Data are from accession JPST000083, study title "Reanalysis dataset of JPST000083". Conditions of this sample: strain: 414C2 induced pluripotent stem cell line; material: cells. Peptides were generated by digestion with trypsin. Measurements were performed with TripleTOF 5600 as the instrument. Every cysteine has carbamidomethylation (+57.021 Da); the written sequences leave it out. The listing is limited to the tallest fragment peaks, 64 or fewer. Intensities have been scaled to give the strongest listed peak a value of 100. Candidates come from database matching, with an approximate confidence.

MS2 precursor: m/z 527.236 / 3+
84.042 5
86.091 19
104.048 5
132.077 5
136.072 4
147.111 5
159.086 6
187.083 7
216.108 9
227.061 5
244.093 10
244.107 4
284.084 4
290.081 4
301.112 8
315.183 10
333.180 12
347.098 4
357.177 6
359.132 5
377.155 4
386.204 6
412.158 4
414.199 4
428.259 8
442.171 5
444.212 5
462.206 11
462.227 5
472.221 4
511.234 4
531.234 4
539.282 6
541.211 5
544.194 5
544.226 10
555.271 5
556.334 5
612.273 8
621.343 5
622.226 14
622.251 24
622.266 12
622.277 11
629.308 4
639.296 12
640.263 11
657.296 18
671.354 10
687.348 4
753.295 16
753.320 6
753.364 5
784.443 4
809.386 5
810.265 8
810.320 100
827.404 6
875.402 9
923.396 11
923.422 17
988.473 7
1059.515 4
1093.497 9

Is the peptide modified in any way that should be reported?
No.

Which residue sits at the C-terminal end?
K, that is, lysine.

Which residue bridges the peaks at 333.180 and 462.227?
gap=129.047; residue=glutamate (E); residue mass=129.043

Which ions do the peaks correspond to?
147.111,y1
333.180,y3
462.227,y4
622.251,y5
753.295,y6
377.155,y6 2+
810.320,y7
923.396,y8
462.206,y8 2+
1093.497,y10
244.107,b2
359.132,b3
657.296,b6
827.404,b8
444.212,y4-H2O
753.320,y13-NH3 2+
639.296,b6-H2O
640.263,b6-NH3
753.364,b7-NH3
809.386,b8-H2O
629.308,a6
244.093,int DQ
290.081,int CE
301.112,int DQG
414.199,int DQGL

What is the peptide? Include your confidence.
GWDQGLLGMCEGEK, 99%

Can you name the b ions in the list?
b2, b3, b6 and b8.

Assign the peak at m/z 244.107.
The ion b2 gives the peak at m/z 244.107; it corresponds to the first 2 residues (GW), charge 1+.

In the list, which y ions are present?
y1, y3, y4, y5, y6, y7, y8 and y10.

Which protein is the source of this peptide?
Peptidyl-prolyl cis-trans isomerase FKBP2 (FKBP2, P26885), residues 88 to 101.